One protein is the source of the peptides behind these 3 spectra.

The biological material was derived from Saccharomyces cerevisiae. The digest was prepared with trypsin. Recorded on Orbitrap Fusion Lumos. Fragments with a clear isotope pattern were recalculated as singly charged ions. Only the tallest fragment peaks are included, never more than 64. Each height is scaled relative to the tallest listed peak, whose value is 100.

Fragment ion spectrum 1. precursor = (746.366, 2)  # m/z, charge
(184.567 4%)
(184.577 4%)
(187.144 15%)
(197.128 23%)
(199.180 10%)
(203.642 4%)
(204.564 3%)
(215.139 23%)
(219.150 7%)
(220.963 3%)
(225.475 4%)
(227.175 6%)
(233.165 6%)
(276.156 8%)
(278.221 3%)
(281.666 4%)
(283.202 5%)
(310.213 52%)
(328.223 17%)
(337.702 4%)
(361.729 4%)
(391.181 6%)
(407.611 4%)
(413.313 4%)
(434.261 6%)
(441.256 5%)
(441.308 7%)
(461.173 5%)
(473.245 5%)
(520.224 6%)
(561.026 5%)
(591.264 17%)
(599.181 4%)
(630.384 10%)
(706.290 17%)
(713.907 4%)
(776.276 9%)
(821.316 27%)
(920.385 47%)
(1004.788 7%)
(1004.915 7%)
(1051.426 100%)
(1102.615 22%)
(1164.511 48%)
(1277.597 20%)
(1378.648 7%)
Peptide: ITLLMVDDAEDEK (99%)
Fragment assignments: 276.16 is y2 | 391.18 is y3 | 520.22 is y4 | 591.26 is y5 | 706.29 is y6 | 821.32 is y7 | 920.39 is y8 | 1051.43 is y9 | 1164.51 is y10 | 1277.60 is y11 | 1378.65 is y12 | 215.14 is b2 | 328.22 is b3 | 441.31 is b4 | 197.13 is b2-18 | 310.21 is b3-18 | 187.14 is a2 | 413.31 is a4 | 199.18 is internal LL-28 | 227.18 is internal LL | 461.17 is internal MVDD

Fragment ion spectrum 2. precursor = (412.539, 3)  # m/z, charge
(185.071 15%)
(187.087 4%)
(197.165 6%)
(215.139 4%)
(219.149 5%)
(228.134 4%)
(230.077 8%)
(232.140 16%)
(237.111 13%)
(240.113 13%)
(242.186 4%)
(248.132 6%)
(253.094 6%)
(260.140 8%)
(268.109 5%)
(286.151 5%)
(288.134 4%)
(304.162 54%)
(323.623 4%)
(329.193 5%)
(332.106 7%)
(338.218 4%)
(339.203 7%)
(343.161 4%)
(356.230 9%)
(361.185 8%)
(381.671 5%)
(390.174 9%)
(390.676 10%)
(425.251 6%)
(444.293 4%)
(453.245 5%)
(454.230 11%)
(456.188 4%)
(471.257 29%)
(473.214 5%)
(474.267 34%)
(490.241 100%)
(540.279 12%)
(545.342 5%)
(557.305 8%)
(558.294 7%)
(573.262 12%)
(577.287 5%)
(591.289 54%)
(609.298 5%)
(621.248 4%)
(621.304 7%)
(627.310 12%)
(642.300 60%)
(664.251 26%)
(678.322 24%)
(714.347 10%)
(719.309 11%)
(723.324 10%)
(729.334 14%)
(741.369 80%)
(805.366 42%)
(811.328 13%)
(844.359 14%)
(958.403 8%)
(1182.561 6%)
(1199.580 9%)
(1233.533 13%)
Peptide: KLNDSSTWER (99%)
Fragment assignments: 304.16 is y2 | 490.24 is y3 | 591.29 is y4 | 678.32 is y5 | 242.19 is b2 | 356.23 is b3 | 471.26 is b4 | 558.29 is b5 | 286.15 is y2-18 | 473.21 is y3-17 | 237.11 is y3-17^2 | 338.22 is b3-18 | 339.20 is b3-17 | 453.25 is b4-18 | 454.23 is b4-17 | 540.28 is b5-18 | 627.31 is b6-18 | 343.16 is internal LND

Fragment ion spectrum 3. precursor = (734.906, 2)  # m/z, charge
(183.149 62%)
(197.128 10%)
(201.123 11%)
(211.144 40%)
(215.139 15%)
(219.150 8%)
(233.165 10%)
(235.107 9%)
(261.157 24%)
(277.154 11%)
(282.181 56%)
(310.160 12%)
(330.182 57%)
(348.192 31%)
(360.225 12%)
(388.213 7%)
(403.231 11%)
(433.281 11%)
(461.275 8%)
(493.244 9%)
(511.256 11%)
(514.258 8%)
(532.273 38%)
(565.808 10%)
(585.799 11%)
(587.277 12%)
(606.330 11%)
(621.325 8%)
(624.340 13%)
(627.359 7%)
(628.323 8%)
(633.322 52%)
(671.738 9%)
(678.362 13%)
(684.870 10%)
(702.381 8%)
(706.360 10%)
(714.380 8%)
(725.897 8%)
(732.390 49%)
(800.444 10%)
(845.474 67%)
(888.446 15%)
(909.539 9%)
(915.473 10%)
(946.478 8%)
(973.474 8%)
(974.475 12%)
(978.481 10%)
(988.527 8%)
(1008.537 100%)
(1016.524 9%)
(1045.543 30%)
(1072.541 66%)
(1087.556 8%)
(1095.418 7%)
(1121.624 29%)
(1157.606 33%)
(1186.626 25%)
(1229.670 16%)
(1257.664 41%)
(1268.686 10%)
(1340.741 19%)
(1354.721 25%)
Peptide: LSFLYLVTGDVNK (99%)
Fragment assignments: 261.16 is y2 | 360.23 is y3 | 532.27 is y5 | 633.32 is y6 | 732.39 is y7 | 845.47 is y8 | 1008.54 is y9 | 1121.62 is y10 | 1268.69 is y11 | 678.36 is y12^2 | 201.12 is b2 | 348.19 is b3 | 461.28 is b4 | 624.34 is b5 | 514.26 is y5-18 | 714.38 is y7-18 | 330.18 is b3-18 | 606.33 is b5-18 | 433.28 is a4 | 725.90 is precursor-18^2 | 235.11 is internal SF | 277.15 is internal LY | 511.26 is internal SFLY

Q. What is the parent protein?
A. Coatomer subunit alpha (COP1, P53622).

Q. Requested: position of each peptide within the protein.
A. KLNDSSTWER (671-680), LSFLYLVTGDVNK (707-719), ITLLMVDDAEDEK (1020-1032).

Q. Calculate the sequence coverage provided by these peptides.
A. 36 of 1201 residues covered (3%).